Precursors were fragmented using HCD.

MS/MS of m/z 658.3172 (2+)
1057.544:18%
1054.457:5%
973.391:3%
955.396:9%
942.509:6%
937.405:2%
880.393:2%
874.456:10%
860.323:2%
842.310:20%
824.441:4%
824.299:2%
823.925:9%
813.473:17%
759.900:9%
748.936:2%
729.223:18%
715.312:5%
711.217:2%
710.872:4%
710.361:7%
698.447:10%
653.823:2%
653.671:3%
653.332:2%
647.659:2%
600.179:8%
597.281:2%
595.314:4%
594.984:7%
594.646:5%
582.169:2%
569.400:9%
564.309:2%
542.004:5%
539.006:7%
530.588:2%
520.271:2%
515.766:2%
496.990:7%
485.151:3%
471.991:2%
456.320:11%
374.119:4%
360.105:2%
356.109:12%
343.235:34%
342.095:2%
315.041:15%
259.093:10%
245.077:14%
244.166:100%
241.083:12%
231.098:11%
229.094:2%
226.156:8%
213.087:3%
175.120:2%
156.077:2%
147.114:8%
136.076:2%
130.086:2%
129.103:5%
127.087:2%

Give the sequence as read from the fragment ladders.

The precursor, m/z 658.3172 with charge state 2+, has neutral mass 1314.620 Da.

y series, read from the C-terminus, beginning at water plus a proton (19.018):
y1 147.114: +128.096 = K
y2 244.166: +97.052 = P
y3 343.235: +99.069 = V
y4 456.320: +113.085 = L/I
y5 569.400: +113.080 = L/I
y6 698.447: +129.047 = E
y7 813.473: +115.026 = D
y8 942.509: +129.036 = E
y9 1057.544: +115.035 = D
The gap from the last y ion to the whole peptide (MH+) is 258.08, which corresponds to perhaps E + E

b ladder (N-terminus first), start = proton (1.007):
b2 259.093: +258.086 = perhaps E + E
b3 374.119: +115.026 = D
b(n) 860.323: +486.204 = an unresolved gap
b(n) 973.391: +113.068 = L/I
Gap between the last b ion and the whole peptide (MH+, less water): 324.23 = an unresolved gap

Together the steps give <258.086>DEDELLVPK, with each open stretch written as its mass. I and L are not distinguished.

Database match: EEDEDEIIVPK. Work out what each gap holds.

EE accounts for the 258.086 gap (calc. 258.085).
Total: 1314.619 Da calculated, 1314.620 Da from the precursor.

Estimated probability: 99%
Assigned peaks: 244.17 (y2), 343.24 (y3), 842.31 (b7-H2O), 1057.54 (y9), 729.22 (b6-H2O), 813.47 (y7), 245.08 (int. ED), 241.08 (b2-H2O), 356.11 (b3-H2O), 456.32 (y4), 231.10 (a2), 698.45 (y6), 259.09 (b2), 569.40 (y5), 955.40 (b8-H2O), 226.16 (y2-H2O), 147.11 (y1), 600.18 (b5-H2O), 942.51 (y8), 1054.46 (b9-H2O), 129.10 (y1-H2O), 374.12 (b3), 485.15 (b4-H2O), 973.39 (b8), 860.32 (b7), 342.10 (int. DED-H2O), 520.27 (y9-H2O^2), 360.11 (int. DED), 130.09 (y1-NH3)